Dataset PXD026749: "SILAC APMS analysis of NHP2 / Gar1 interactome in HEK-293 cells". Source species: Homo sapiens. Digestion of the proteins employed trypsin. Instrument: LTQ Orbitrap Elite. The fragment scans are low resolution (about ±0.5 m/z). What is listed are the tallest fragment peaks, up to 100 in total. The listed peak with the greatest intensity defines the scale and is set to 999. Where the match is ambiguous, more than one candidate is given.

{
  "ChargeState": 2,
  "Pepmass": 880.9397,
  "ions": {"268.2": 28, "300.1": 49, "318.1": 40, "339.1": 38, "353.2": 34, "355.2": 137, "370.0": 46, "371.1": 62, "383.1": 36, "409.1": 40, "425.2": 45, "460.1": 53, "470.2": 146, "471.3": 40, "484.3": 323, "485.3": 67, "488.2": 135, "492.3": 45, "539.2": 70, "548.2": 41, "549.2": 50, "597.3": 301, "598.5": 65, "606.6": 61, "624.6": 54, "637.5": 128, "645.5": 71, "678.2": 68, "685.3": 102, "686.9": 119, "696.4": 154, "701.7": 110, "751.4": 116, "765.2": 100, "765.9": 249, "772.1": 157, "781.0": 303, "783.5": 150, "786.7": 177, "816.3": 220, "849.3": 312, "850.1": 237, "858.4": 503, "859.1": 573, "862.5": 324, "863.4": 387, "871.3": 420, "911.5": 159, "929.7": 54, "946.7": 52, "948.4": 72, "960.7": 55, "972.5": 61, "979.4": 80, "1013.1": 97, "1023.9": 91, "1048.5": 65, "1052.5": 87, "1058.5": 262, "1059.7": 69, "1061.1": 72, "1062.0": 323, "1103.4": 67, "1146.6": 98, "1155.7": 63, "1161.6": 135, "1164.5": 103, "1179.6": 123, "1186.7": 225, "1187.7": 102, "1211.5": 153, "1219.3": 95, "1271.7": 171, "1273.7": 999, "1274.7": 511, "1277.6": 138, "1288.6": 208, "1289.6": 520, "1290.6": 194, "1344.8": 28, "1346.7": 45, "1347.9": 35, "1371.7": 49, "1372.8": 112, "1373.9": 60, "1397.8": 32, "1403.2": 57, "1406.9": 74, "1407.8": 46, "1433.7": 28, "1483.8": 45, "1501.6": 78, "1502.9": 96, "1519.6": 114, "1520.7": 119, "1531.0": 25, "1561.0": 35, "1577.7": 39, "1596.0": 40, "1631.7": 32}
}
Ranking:
- TESAVSQM[Oxidation]QSVIELGR[Label:13C(6)15N(4)] (very strong)
Chemical formula: C65[13C]6H123N17[15N]4O28S | Calculated mass: 1759.8650 Da | Error: -0.1 ppm | Matched intensity: 39% | Backbone bonds with an ion: 13 of 15 | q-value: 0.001 | Protein match: Isoleucine--tRNA ligase, cytoplasmic (IARS1, P41252) | Location: 818-833 | Protein's organism: Homo sapiens | Observed mass: 1759.865 Da | Order not shown by the fragments: T1-E2, G15-R16
Marked peaks: 1273.7 y11, 1274.7 y11 isotope, 484.3 y4, 597.3 y5, 1058.5 y9, 765.9 y14++, 1186.7 y10, 911.5 y8, 696.4 y6, 783.5 y7, 470.2 b5-H2O, 1277.6 b12, 355.2 y3, 488.2 b5, 637.5 y11++, 1520.7 b14 isotope, 686.9 y12++, 1519.6 b14, 1372.8 y12, 1164.5 b11, 685.3 b7-H2O, 1187.7 y10 isotope, 1146.6 b11-H2O, 485.3 y4 isotope, 598.5 y5 isotope, 1048.5 b10-NH3, 371.1 b4-H2O, 1373.9 y12 isotope, 300.1 b3-H2O, 318.1 b3, 471.3 b5-H2O isotope